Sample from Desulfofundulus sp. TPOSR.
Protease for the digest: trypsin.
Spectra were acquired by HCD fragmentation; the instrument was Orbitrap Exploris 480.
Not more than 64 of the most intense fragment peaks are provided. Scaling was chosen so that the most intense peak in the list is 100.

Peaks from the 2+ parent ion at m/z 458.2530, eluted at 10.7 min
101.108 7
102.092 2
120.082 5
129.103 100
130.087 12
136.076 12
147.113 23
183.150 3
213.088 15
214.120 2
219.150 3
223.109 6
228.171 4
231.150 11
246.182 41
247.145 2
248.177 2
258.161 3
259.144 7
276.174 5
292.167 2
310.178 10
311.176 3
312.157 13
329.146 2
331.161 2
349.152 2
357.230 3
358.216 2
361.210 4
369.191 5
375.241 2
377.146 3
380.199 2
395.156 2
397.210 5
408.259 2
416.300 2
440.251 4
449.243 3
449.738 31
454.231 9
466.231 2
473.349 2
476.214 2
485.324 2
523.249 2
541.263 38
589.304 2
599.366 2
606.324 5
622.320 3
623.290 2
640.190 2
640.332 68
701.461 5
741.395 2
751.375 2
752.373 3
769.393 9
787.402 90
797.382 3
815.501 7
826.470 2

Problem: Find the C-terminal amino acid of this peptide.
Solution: Lysine (K)

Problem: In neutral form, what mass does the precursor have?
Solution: It comes to 914.491 Da, via (m/z − 1.00728) × 2.

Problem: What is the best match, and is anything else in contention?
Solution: KFVSGSYK, probability 99%

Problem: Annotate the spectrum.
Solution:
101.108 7 a1
102.092 2 none
120.082 5 immonium F
129.103 100 y1-H2O
130.087 12 y1-NH3
136.076 12 immonium Y
147.113 23 y1
183.150 3 none
213.088 15 none
214.120 2 none
219.150 3 int FV-CO
223.109 6 none
228.171 4 none
231.150 11 none
246.182 41 none
247.145 2 int FV
248.177 2 a2
258.161 3 b2-H2O
259.144 7 b2-NH3
276.174 5 b2
292.167 2 y2-H2O
310.178 10 y2
311.176 3 none
312.157 13 y6-NH3(2+)
329.146 2 none
331.161 2 int VSGS
349.152 2 none
357.230 3 b3-H2O
358.216 2 b3-NH3
361.210 4 none
369.191 5 none
375.241 2 b3
377.146 3 none
380.199 2 none
395.156 2 int SGSY
397.210 5 y3
408.259 2 none
416.300 2 none
440.251 4 none
449.243 3 p-H2O(2+)
449.738 31 p-NH3(2+)
454.231 9 y4
466.231 2 none
473.349 2 none
476.214 2 none
485.324 2 none
523.249 2 y5-H2O
541.263 38 y5
589.304 2 b6-NH3
599.366 2 none
606.324 5 b6
622.320 3 y6-H2O
623.290 2 none
640.190 2 none
640.332 68 y6
701.461 5 none
741.395 2 a7
751.375 2 b7-H2O
752.373 3 none
769.393 9 b7
787.402 90 y7
797.382 3 none
815.501 7 none
826.470 2 none

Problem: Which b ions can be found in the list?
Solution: b2, b3, b6 and b7.